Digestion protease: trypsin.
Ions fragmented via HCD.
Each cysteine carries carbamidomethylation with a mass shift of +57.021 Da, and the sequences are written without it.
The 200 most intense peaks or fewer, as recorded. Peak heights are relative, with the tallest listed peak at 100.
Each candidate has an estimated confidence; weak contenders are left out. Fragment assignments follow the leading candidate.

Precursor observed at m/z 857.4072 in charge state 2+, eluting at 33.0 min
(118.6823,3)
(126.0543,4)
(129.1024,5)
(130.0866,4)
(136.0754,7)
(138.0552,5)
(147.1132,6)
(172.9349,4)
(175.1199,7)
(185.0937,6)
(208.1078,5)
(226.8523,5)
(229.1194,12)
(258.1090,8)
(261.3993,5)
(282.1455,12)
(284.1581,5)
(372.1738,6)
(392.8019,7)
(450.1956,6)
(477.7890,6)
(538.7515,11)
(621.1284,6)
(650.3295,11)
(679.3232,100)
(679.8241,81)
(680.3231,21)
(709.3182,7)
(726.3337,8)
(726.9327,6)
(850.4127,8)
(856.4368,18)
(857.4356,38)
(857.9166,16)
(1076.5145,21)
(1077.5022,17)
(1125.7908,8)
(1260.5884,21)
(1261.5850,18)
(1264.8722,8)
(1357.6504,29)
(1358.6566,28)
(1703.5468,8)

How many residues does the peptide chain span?
15 residues in total.

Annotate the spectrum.
175.1199 = y1, 650.3295 = y5, 850.4127 = y7, 1076.5145 = y9, 538.7515 = y9++, 1260.5884 = y11, 1357.6504 = y12, 679.3232 = y12++, 229.1194 = b2, 185.0937 = PS internal, 258.1090 = EQ internal, 282.1455 = PPS internal, 679.8241 = y12++ isotope, 680.3231 = y12++ 2nd isotope, 1261.5850 = y11 isotope, 1358.6566 = y12 isotope

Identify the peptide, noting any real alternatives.
VEQPPSPEAEAEFQR
Reliability: 99%

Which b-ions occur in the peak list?
b2.

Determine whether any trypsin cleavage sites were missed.
None were missed.

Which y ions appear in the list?
y1, y5, y7, y9, y11 and y12.

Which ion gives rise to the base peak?
Ion y12++ is the peak at m/z 679.3232: the last 12 residues (PPSPEAEAEFQR), charge 2+.